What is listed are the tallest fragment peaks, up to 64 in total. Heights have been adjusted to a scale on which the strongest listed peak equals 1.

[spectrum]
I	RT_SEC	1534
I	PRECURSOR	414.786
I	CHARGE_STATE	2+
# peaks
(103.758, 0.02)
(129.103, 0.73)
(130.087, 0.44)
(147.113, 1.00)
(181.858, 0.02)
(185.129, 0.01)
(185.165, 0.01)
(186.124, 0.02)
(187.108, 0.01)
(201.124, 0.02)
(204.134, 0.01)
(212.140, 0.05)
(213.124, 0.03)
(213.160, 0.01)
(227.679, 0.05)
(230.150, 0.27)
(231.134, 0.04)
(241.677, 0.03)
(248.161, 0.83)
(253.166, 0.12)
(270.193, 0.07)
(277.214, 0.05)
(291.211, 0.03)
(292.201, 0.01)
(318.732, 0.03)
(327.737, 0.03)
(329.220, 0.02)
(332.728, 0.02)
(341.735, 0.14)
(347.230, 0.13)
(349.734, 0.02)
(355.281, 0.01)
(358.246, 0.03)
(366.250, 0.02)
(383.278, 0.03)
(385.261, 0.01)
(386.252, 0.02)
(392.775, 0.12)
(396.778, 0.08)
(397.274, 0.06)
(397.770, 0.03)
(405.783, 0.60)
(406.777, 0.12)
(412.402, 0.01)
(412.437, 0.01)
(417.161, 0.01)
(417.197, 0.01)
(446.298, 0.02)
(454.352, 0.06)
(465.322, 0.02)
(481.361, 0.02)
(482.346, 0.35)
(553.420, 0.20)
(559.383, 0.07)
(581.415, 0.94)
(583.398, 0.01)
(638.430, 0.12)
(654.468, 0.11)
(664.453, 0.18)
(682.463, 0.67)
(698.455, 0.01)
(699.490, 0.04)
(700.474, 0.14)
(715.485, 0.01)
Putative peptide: IRLVVTK (0.99)
Elemental formula: C38H73N11O9
Calculated mass: 827.5593 Da
Bonds covered: 6 of 6
Stretches of unproven order: none
Matched peaks: 129.10: y1-H2O; 130.09: y1-NH3; 147.11: y1; 185.17: internal-LV-CO; 201.12: internal-VT; 213.16: internal-LV; 230.15: y2-H2O; 231.13: y2-NH3; 241.68: b4++; 248.16: y2; 253.17: b2-NH3; 270.19: b2; 291.21: b5++; 329.22: y3-H2O; 332.73: b6-H2O++; 341.74: b6++; 347.23: y3; 349.73: y6-NH3++; 355.28: a3; 358.25: y6++; 366.25: b3-NH3; 383.28: b3; 405.78: prec-H2O++; 446.30: y4; 454.35: a4; 465.32: b4-NH3; 482.35: b4; 553.42: a5; 559.38: y5; 581.42: b5; 654.47: a6; 664.45: b6-H2O; 682.46: b6; 698.46: y6-NH3; 715.49: y6

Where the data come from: Recorded for this sample: run type: standard. Fragmentation was done with HCD. These are synthetic peptides, not a digest.